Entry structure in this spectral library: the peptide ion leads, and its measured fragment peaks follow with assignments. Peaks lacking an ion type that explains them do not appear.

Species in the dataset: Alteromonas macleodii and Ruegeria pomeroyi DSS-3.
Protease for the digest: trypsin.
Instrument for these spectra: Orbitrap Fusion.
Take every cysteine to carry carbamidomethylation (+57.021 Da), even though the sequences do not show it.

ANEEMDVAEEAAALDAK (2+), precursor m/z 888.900
169.06|0.19 (b2-17)
186.09|0.53 (b2)
201.09|0.11 (int. AE)
218.15|0.32 (y2)
241.08|0.13 (int. EE-18)
244.09|0.20 (int. NE)
259.09|0.24 (int. EE)
298.10|0.24 (b3-17)
315.13|0.42 (b3)
330.13|0.12 (int. AEE)
333.18|0.31 (y3)
373.13|0.19 (int. NEE)
427.14|0.23 (b4-17)
444.17|0.24 (b4)
446.26|0.29 (y4)
517.30|0.35 (y5)
588.33|0.29 (y6)
659.37|0.28 (y7)
788.41|0.23 (y8)
917.46|0.40 (y9)
988.49|1.00 (y10)
1087.57|0.36 (y11)
1202.59|0.47 (y12)
1333.63|0.32 (y13)
1462.68|0.15 (y14)
Confidence: near certain